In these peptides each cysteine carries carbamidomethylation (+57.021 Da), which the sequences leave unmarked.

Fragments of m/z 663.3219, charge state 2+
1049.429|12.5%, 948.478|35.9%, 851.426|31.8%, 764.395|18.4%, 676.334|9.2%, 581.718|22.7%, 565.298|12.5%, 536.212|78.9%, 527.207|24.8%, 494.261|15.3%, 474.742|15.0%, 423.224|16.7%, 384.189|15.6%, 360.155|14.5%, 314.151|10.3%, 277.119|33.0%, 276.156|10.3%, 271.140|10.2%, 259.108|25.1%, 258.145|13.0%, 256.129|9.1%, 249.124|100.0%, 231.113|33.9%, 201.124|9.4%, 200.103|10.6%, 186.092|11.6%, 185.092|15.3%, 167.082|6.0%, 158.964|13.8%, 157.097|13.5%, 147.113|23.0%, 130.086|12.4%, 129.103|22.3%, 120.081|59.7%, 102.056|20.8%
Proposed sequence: EFTPSAQAAFQ[Deamidated]K - confident
PTMs: deamidation on Q11
Calculated monoisotopic mass: 1324.6299 Da
Matched intensity: 72%
Backbone bonds with an ion: 9 of 11
Order not shown by the fragments: E1-F2, A6-Q7
Peaks accounted for:
102.056	a1
120.081	immonium F
129.103	y1-H2O
130.086	y1-NH3
147.113	y1
157.097	internal-PS-CO
167.082	internal-PS-H2O
185.092	internal-PS
200.103	internal-AQ
249.124	a2
256.129	internal-PSA
258.145	y2-H2O
259.108	b2-H2O
271.140	internal-AQA
276.156	y2
277.119	b2
360.155	b3-H2O
384.189	internal-PSAQ
423.224	y3
474.742	y9++
494.261	y4
565.298	y5
676.334	y6-NH3
764.395	y7
851.426	y8
948.478	y9

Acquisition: Sample source (organism): Rattus norvegicus. The sample: method: nanoLC-MS/MS, data-dependent acquisition, label-free. The sample was digested using trypsin.